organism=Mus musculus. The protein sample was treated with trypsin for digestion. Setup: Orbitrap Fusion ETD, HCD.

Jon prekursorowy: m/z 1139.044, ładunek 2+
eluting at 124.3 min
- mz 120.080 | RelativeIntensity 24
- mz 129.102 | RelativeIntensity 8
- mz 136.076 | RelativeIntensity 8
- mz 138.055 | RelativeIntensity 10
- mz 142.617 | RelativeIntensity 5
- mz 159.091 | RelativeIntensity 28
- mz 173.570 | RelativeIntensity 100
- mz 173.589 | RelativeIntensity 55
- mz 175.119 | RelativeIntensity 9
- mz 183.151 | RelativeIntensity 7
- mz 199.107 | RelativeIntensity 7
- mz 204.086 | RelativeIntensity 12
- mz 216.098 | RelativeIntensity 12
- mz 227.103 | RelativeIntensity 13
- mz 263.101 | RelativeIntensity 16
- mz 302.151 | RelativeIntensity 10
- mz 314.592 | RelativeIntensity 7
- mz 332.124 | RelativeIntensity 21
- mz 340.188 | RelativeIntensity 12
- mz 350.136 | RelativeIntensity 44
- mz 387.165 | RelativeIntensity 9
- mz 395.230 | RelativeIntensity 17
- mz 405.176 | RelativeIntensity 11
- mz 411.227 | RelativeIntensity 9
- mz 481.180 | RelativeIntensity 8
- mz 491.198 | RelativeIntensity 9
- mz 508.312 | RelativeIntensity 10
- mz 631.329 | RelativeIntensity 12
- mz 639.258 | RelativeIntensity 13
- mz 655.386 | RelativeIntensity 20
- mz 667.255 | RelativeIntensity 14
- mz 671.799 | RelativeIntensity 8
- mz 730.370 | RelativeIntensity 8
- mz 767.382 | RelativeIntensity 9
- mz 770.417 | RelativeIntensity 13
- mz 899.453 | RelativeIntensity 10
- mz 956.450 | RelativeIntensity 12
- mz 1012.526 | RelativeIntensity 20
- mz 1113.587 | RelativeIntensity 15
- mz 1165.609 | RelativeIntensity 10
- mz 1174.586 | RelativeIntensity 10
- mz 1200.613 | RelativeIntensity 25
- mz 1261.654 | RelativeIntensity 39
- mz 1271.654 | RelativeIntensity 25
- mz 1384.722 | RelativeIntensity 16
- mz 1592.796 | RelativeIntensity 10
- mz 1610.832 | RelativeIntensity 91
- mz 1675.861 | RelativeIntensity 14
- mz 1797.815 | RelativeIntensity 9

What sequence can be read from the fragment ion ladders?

Converting the precursor at m/z 1139.044 (2+) to neutral mass gives 2276.073 Da.

y ladder, read from the C-terminal end, beginning with water plus a proton (19.018):
y(n) 395.230: +376.212 = an unread stretch
y(n) 508.312: +113.082 = L/I
y(n) 655.386: +147.074 = F
y(n) 770.417: +115.031 = D
y(n) 899.453: +129.036 = E
y(n) 1012.526: +113.073 = L/I
y(n) 1113.587: +101.061 = T
y(n) 1200.613: +87.026 = S
y(n) 1271.654: +71.041 = A
y(n) 1384.722: +113.068 = L/I
y(n) 1610.832: +226.110 = possibly E + P
Gap from the last y ion to MH+: 666.25 = an unread stretch

b series, reading in from the N-terminus, initial value a proton (1.007):
b2 263.101: +262.094 = possibly C(+45.99) + L/I, or D + F, or M + M
b3 350.136: +87.035 = S
b4 481.180: +131.044 = M
b5 667.255: +186.075 = W

These steps get as far as [gap 262.094]SMW[gap 226.110]LASTLEDFL[gap 376.212], leaving the gaps open. Leu and Ile weigh the same, so both are written L.

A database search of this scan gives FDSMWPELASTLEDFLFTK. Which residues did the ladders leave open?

- FD: calculated 262.095, observed 262.094
- PE: calculated 226.095, observed 226.110
- FTK: calculated 376.211, observed 376.212
The whole peptide comes to 2276.071 Da, against 2276.073 measured.

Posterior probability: 0.99
Fragment assignments: {"120.08": "F immonium", "129.10": "y1-H2O", "159.09": "W immonium", "199.11": "int. PE-CO", "227.10": "int. PE", "263.10": "b2", "332.12": "b3-H2O", "340.19": "int. PEL", "350.14": "b3", "395.23": "y3", "411.23": "int. PELA", "481.18": "b4", "508.31": "y4", "639.26": "a5", "655.39": "y5", "667.26": "b5", "770.42": "y6", "899.45": "y7", "1012.53": "y8", "1113.59": "y9", "1200.61": "y10", "1271.65": "y11", "1384.72": "y12", "1592.80": "y14-H2O", "1610.83": "y14"}